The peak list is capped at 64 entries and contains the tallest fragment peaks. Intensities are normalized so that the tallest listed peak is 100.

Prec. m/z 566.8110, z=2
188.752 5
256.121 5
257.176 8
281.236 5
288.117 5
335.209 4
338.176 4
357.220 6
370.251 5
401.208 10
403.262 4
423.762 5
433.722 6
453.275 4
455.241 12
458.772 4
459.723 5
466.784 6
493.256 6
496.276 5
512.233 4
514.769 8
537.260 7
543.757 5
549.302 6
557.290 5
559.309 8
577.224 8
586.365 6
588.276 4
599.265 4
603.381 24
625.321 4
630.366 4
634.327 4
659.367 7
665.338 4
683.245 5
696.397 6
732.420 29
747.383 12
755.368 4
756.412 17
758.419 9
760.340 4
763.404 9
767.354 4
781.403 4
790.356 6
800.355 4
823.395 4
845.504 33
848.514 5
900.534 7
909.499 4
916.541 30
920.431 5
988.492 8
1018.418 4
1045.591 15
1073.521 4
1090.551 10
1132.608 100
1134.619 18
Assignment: SEALESIKQK, 0.99
Elemental formula: C48H85N13O18
Monoisotopic mass: 1131.6136 Da
Mass error: -5.4 ppm
Bonds covered: 6 of 9
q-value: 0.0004
From protein: Early endosome antigen 1 (EEA1, Q15075)
Location: 792-801
Order not shown by the fragments: S6-I7, K8-K10
Annotation:
188.752 5 unassigned
256.121 5 unassigned
257.176 8 unassigned
281.236 5 unassigned
288.117 5 b3
335.209 4 unassigned
338.176 4 unassigned
357.220 6 unassigned
370.251 5 unassigned
401.208 10 b4
403.262 4 y3
423.762 5 unassigned
433.722 6 unassigned
453.275 4 unassigned
455.241 12 unassigned
458.772 4 y8 2+
459.723 5 unassigned
466.784 6 unassigned
493.256 6 unassigned
496.276 5 unassigned
512.233 4 b5-H2O
514.769 8 unassigned
537.260 7 unassigned
543.757 5 unassigned
549.302 6 unassigned
557.290 5 unassigned
559.309 8 unassigned
577.224 8 unassigned
586.365 6 y5-NH3
588.276 4 unassigned
599.265 4 b6-H2O
603.381 24 y5
625.321 4 unassigned
630.366 4 unassigned
634.327 4 unassigned
659.367 7 unassigned
665.338 4 unassigned
683.245 5 unassigned
696.397 6 unassigned
732.420 29 y6
747.383 12 unassigned
755.368 4 unassigned
756.412 17 unassigned
758.419 9 unassigned
760.340 4 unassigned
763.404 9 unassigned
767.354 4 unassigned
781.403 4 unassigned
790.356 6 unassigned
800.355 4 unassigned
823.395 4 unassigned
845.504 33 y7
848.514 5 unassigned
900.534 7 unassigned
909.499 4 unassigned
916.541 30 y8
920.431 5 unassigned
988.492 8 unassigned
1018.418 4 unassigned
1045.591 15 y9
1073.521 4 unassigned
1090.551 10 unassigned
1132.608 100 prec
1134.619 18 unassigned

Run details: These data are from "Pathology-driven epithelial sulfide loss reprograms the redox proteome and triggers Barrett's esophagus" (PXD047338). Source organism: Homo sapiens. Sample details: material: esophageal biopsy. Digestion enzyme: trypsin. Instrument = timsTOF Pro 2.